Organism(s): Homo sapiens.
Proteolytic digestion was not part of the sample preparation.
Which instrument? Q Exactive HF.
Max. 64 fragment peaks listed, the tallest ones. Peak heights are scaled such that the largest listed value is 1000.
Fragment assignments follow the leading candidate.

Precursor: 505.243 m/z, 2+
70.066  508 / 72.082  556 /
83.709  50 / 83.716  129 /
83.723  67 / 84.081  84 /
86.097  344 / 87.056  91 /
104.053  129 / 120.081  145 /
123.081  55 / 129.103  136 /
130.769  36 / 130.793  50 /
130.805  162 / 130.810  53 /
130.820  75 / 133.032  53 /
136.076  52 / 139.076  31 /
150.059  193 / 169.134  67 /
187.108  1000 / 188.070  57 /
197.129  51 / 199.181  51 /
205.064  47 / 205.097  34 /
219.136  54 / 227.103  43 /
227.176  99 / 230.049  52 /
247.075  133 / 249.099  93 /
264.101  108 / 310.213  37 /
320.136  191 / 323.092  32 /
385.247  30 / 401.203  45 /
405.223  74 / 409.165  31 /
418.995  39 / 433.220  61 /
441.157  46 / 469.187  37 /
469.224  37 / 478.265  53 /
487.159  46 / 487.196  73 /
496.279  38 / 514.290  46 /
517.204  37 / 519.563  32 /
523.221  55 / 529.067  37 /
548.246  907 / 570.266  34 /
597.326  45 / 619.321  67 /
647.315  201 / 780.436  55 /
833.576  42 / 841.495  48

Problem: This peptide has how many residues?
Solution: Peptide length = 9 residues.

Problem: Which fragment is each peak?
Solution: y1+ at 150.059; y2+ at 264.101; b2+ at 249.099; b3+ at 320.136; b4+ at 433.220; b5+ at 548.246; b6+ at 647.315; y2-NH3+ at 247.075; a4+ at 405.223; a6+ at 619.321; Imm-V at 72.082; Imm-L/I at 86.097; Imm-N at 87.056; Imm-M at 104.053

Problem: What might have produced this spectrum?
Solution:
1) [Gln->pyro-Glu]-QHALDVVNM, probability 0.99

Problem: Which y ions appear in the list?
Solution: y1 and y2.

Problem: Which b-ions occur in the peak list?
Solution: b2, b3, b4, b5 and b6.

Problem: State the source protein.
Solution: Tetratricopeptide repeat protein 7A (TTC7A, Q9ULT0), residues 583 to 591.